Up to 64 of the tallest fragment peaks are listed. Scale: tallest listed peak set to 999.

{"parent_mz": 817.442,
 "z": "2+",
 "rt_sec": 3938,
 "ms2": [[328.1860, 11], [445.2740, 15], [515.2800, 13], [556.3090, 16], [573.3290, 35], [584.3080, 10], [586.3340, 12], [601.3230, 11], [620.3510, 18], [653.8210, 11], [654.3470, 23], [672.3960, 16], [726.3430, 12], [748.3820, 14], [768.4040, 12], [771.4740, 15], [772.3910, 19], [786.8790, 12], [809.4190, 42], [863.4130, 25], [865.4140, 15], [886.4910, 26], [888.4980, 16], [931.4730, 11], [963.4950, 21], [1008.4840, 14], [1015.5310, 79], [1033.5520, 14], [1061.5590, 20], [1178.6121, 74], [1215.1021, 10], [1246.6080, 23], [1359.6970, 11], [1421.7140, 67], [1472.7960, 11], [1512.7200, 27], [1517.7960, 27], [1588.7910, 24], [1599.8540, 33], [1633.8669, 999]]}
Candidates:
#1 VLDKYEDVVQGLQK	99%
Theoretical neutral mass: 1632.8723 Da
Bond coverage: 11 of 13
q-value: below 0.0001
Organism: Homo sapiens
Neutral mass: 1632.869 Da
Stretches of unproven order: V1-L2, Q13-K14
Annotated peaks:
1633.8669 p
1015.5310 y9
1178.6121 y10
1421.7140 y12
573.3290 y5
1517.7960 y13-NH3
886.4910 y8
863.4130 b7
1246.6080 b11
1061.5590 b9
556.3090 y5-NH3
672.3960 y6
445.2740 y4
771.4740 y7
1033.5520 a9
748.3820 b6
328.1860 b3
601.3230 b5-H2O
1359.6970 b12

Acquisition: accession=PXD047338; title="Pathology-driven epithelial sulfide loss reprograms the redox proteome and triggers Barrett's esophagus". The sample derives from Homo sapiens. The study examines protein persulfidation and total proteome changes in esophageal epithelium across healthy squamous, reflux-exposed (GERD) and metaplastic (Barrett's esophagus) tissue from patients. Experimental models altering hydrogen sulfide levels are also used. The sample: material: esophageal biopsy. For digestion, trypsin was used. Measurements were performed with timsTOF Pro 2 as the instrument.